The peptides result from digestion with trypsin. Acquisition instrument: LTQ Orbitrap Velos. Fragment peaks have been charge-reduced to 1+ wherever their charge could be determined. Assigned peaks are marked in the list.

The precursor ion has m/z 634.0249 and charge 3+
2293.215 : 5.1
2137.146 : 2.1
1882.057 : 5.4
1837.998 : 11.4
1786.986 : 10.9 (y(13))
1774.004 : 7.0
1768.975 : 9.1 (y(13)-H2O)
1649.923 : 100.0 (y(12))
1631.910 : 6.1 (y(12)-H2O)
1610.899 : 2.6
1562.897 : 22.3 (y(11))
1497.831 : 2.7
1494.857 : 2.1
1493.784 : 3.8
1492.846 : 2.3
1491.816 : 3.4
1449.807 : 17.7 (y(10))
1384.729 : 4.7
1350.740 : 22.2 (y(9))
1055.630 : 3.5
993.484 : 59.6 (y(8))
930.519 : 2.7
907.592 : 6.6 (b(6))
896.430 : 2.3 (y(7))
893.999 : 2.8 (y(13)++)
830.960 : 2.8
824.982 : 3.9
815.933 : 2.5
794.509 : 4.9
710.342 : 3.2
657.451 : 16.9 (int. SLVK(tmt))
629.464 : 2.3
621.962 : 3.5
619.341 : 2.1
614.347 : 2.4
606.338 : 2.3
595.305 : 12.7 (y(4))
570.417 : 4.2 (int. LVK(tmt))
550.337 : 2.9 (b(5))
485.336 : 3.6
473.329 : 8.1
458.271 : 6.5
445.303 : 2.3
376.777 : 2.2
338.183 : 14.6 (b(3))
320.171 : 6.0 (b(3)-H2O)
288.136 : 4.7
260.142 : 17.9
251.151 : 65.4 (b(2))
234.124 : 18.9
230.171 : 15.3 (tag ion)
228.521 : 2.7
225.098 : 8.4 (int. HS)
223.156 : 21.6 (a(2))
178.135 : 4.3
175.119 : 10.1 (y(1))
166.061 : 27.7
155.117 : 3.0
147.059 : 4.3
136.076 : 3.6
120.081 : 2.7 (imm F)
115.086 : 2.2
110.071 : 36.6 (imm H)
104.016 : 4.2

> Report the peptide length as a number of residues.
14 residues in total.

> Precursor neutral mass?
M = (m/z − 1.00728) × 3 = 1899.053 Da.

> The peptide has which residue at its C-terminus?
Arginine (R).

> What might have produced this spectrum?
LHSLVK(tmt)PSVDFVC(pam)R, probability 0.99